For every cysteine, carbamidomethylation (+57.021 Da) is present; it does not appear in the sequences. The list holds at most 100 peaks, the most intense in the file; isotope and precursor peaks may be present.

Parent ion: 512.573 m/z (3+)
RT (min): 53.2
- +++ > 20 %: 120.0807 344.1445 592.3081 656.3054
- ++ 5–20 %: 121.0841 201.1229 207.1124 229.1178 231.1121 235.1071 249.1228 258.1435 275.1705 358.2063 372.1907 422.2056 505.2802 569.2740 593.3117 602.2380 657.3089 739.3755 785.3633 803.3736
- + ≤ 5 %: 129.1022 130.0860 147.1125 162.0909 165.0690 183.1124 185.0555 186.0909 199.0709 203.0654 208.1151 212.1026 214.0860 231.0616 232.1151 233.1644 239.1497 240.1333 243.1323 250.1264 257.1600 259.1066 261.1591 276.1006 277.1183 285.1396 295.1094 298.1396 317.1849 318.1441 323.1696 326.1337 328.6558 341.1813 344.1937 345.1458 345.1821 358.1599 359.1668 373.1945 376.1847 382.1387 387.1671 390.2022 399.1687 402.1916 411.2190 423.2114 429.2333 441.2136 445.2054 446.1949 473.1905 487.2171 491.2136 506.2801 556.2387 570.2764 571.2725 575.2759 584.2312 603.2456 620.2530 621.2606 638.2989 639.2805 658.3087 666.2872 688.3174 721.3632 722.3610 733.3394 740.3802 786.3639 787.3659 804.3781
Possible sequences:
1. EFLDDLFSFM(+15.99)QK, confident
Modifications: oxidation on M10
Elemental formula: C71H102N14O22S
Calculated monoisotopic mass: 1534.7014 Da
Cleavages seen: 9 of 11
Observed mass: 1534.697 Da
Order taken from the database: E1-F2
Explained peaks:
| m/z | ion |
|---|---|
| 120.0807 | imm(F) |
| 656.3054 | y5 |
| 592.3081 | y5-64 |
| 344.1445 | LDD internal |
| 569.2740 | y4 |
| 422.2056 | y3 |
| 207.1124 | FS-28 internal |
| 657.3089 | y5 13C |
| 258.1435 | y2-17 |
| 372.1907 | b3-18 |
| 229.1178 | LD internal |
| 358.2063 | y3-64 |
| 121.0841 | imm(F) 13C |
| 249.1228 | a2 |
| 593.3117 | y5-64 13C |
| 201.1229 | LD-28 internal |
| 739.3755 | y6-64 |
| 785.3633 | y6-18 |
| 275.1705 | y2 |
| 235.1071 | FS internal |
| 803.3736 | y6 |
| 602.2380 | b5-18 |
| 257.1600 | y2-18 |
| 277.1183 | b2 |
| 276.1006 | M(+15.99)Q internal |
| 129.1022 | y1-18 |
| 233.1644 | FL-28 internal |
| 620.2530 | b5 |
| 259.1066 | b2-18 |
| 231.0616 | DD internal |
| 487.2171 | b4-18 |
| 570.2764 | y4 13C |
| 658.3087 | y5 13C2 |
| 345.1458 | LDD internal 13C |
| 491.2136 | FLDD internal |
| 786.3639 | y6-18 13C |
| 147.1125 | y1 |
| 423.2114 | y3 13C |
| 740.3802 | y6-64 13C |
| 376.1847 | FLD internal |
| 804.3781 | y6 13C |
| 261.1591 | FL internal |
| 373.1945 | b3-18 13C |
| 639.2805 | y5-17 |
| 603.2456 | b5-18 13C |
| 390.2022 | b3 |
| 285.1396 | y4^2 |
| 130.0860 | y1-17 |
| 733.3394 | b6 |
| 621.2606 | b5 13C |
| 203.0654 | DD-28 internal |
| 295.1094 | FM(+15.99) internal |
| 402.1916 | y6^2 |
| 638.2989 | y5-18 |
| 208.1151 | FS-28 internal 13C |
| 250.1264 | a2 13C |
| 328.6558 | y5^2 |
| 787.3659 | y6-18 13C2 |

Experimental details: Source species: Homo sapiens. Cleavage enzyme: trypsin. Ion dissociation was performed by HCD.